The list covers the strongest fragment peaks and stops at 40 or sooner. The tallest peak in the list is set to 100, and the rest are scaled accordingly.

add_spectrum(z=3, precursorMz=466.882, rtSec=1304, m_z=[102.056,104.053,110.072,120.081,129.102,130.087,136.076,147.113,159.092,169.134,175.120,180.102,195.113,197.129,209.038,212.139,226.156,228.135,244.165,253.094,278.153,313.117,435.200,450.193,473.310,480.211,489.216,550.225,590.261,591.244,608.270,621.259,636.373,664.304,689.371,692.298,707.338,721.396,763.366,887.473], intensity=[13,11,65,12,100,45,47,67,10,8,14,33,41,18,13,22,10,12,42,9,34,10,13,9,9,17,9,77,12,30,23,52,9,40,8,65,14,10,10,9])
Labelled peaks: y1 +K (147.113), y2 +M (278.153), y4 +SD (480.211), y5 +Q (608.270), y6 +V (707.338), b3 +RYD (435.200), b4 +D (550.225), b5 +A (621.259), b6 +A (692.298), y1-H2O (129.102), y1-NH3 (130.087), y5-H2O (590.261), y5-NH3 (591.244), a6 (664.304), internal VQ (228.135), imm. M (104.053), imm. Y (136.076)
Proposed sequence: RYDDAAVQSDMK (very high, 99%)
Formula: C57H91N17O22S
Cleavages seen: 8 of 11
Source protein: Chaperone protein DnaK (M513_02876, A0A085MFV2)
Position in protein: 76-87
Organism: Trichuris suis
Observed mass: 1397.624 Da
Order not shown by the fragments: R1-D3, S9-D10

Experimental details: Organism: Trichuris suis. The proteins underwent trypsin digestion. MS used: Q Exactive.